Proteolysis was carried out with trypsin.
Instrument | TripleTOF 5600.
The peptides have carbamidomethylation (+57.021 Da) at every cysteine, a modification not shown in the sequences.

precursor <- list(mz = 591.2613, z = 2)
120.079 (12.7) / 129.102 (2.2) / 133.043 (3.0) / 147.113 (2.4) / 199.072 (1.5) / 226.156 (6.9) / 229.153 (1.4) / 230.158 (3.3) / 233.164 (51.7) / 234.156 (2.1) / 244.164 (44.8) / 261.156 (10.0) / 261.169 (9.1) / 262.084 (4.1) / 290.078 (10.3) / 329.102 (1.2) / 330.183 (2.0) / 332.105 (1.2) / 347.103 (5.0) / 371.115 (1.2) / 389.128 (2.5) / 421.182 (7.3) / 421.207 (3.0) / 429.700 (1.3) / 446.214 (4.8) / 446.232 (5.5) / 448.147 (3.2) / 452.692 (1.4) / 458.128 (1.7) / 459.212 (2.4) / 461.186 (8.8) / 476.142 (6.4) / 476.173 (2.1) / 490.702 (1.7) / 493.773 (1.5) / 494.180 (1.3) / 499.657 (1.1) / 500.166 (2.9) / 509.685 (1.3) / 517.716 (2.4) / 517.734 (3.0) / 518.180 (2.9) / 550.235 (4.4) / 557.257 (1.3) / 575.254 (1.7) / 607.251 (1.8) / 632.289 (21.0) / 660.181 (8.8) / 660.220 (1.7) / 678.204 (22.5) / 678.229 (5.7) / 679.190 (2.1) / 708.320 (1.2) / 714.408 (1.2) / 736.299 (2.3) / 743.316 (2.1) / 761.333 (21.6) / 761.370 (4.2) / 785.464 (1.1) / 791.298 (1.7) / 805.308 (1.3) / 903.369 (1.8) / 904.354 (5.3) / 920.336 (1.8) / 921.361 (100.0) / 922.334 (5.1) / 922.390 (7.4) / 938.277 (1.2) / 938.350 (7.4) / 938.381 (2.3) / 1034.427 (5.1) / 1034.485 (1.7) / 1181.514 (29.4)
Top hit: FICEGESDPK [very strong, 99%]
Mods: only the fixed ones; Calculated monoisotopic mass: 1180.5070 Da; Precursor error: +0.9 ppm; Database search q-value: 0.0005; Observed mass: 1180.508 Da; Residues the ladder does not order: S7-D8
Matched peaks: 120.079 (F immonium), 129.102 (y(1)-H2O), 133.043 (C(cam) immonium), 147.113 (y(1)), 226.156 (y(2)-H2O), 233.164 (a(2)), 244.164 (y(2)), 261.156 (b(2)), 262.084 (int CE-CO), 290.078 (int CE), 347.103 (int CEG), 389.128 (int GESD), 421.182 (b(3)), 446.232 (y(4)), 461.186 (y(8) 2+), 476.142 (int CEGE), 517.734 (y(9) 2+), 550.235 (b(4)), 557.257 (y(5)-H2O), 607.251 (b(5)), 632.289 (y(6)), 736.299 (b(6)), 743.316 (y(7)-H2O), 761.333 (y(7)), 805.308 (b(7)-H2O), 903.369 (y(8)-H2O), 920.336 (b(8)-H2O), 921.361 (y(8)), 938.350 (b(8)), 1034.427 (y(9)), 1181.514 (p)